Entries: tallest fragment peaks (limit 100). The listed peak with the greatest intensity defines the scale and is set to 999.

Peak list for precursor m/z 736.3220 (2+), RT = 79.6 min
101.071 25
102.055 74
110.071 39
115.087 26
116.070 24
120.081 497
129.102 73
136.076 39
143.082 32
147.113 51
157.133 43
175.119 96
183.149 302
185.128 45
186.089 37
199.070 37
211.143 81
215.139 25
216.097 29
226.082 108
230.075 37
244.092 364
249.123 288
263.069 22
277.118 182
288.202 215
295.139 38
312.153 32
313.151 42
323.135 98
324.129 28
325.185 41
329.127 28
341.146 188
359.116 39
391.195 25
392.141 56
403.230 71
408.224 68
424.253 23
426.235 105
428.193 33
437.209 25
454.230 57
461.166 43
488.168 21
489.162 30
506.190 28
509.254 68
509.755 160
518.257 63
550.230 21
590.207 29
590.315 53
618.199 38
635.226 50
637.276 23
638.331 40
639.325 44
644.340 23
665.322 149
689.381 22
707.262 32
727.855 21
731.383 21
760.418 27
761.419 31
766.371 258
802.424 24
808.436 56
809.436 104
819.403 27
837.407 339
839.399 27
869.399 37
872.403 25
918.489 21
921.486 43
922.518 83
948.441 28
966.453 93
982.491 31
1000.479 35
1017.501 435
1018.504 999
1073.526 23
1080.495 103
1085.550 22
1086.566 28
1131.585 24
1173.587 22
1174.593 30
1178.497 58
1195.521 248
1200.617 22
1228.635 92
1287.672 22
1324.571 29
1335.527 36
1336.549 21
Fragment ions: immonium F at 120.081 | y7 at 837.407 | a2 at 249.123 | y6 at 766.371 | y10 at 1195.521 | y2 at 288.202 | b2 at 277.118 | y5 at 665.322 | y9 at 1080.495 | y1 at 175.119 | y8 at 966.453 | immonium E at 102.055 | y3 at 403.230 | y4 at 518.257 | y10-NH3 at 1178.497 | b3 at 392.141 | b5 at 635.226 | b5-NH3 at 618.199 | b4-NH3 at 489.162 | y11 at 1324.571 | y8-H2O at 948.441 | b4 at 506.190 | y7-H2O at 819.403
Assignment: FEDNEATFDDLR
ID confidence: secure
Alternatives: nothing close
Modifications: none
Calculated mass: 1470.6263 Da
Explained intensity: 37%
Backbone bonds with an ion: 11 of 11
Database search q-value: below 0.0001
Protein match: DUF1993 domain-containing protein (RL4656, Q1MAA0)
Position in protein: 79-90
Neutral mass: 1470.629 Da
Residues whose order the peaks leave open: none
Further peaks fit a co-eluting peptide: ENPIPC[+57.0215]AVSNLEK, charge 2, m/z 735.86; its peaks: y1 at 147.113 | b2 at 244.092 | b3 at 341.146 | b4 at 454.230 | y5 at 590.315 | y6 at 689.381 | y7 at 760.418 | y9 at 1017.501

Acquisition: The proteins had been digested by trypsin. Measured on Orbitrap Exploris 480 (HCD).